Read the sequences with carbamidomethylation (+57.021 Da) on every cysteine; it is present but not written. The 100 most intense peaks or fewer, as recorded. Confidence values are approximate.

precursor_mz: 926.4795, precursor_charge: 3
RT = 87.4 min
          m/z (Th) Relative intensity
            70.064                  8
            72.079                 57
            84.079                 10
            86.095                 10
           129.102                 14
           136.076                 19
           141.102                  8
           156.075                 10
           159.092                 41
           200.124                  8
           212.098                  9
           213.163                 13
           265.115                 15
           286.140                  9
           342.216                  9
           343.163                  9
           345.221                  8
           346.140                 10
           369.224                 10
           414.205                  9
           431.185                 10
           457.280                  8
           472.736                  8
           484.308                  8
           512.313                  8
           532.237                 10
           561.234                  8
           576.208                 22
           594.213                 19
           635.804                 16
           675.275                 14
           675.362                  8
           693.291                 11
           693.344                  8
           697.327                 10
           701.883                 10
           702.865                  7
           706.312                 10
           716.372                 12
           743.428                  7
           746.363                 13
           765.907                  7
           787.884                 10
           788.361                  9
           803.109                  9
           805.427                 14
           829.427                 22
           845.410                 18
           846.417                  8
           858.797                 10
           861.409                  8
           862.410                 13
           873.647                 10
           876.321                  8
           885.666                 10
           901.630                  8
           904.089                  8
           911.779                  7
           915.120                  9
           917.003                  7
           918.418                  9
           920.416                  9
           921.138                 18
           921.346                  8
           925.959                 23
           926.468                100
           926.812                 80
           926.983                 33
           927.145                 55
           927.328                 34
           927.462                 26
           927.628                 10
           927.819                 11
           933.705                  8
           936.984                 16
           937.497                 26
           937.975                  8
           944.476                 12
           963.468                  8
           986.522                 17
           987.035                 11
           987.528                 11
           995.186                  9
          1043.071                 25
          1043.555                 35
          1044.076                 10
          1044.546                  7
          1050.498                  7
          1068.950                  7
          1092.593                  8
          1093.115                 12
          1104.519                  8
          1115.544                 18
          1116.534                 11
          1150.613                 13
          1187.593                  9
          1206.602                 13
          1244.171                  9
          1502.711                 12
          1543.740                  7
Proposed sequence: EYWDVLVDAGVKPGVVNMPTTHPPR
Est. probability: 90%
Mods: none | Monoisotopic mass: 2776.4007 Da | Error: +5.8 ppm | Intensity explained: 31% | Backbone bonds with an ion: 8 of 24 | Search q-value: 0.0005 | Precursor neutral mass: 2776.417 Da
Fragment matches: 70.06 [imm(P)] | 72.08 [imm(V)] | 84.08 [imm(K-NH3)] | 86.10 [imm(L/I)] | 136.08 [imm(Y)] | 159.09 [imm(W)] | 265.12 [a2] | 286.14 [internal VDA] | 369.22 [y3] | 576.21 [b4-H2O] | 594.21 [b4] | 675.28 [b5-H2O] | 693.29 [b5] | 693.34 [y13-NH3++] | 765.91 [y14++] | 788.36 [b6-H2O] | 805.43 [y7] | 926.47 [parent+++] | 936.98 [y18++] | 986.52 [y19++] | 1043.07 [y20++] | 1050.50 [y9] | 1092.59 [y21++]

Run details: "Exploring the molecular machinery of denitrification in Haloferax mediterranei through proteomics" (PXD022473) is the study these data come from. The sample was obtained from Haloferax mediterranei ATCC 33500. The study characterises the membrane proteome of the haloarchaeon Haloferax mediterranei grown anaerobically with nitrate (denitrifying conditions). Membranes were solubilised with Triton X-100 into micelles, which were enriched for denitrification enzymes by two anion-exchange chromatography steps, and the crude extract and eluates were analysed by LC-MS/MS. Sample conditions: strain: R-4 (ATCC 33500); material: membrane fraction (detergent micelles); genotype: wild type; treatment: anaerobic with 50 mM nitrate (denitrifying); time: 6 days anaerobic incubation; medium: 20% salt water with 0.5% yeast extract; extract: Triton X-100 solubilised membrane proteins; method: reversed-phase peptide LC, positive ESI QTOF, Auto MS/MS. Protease used: trypsin. Dissociation method: CID.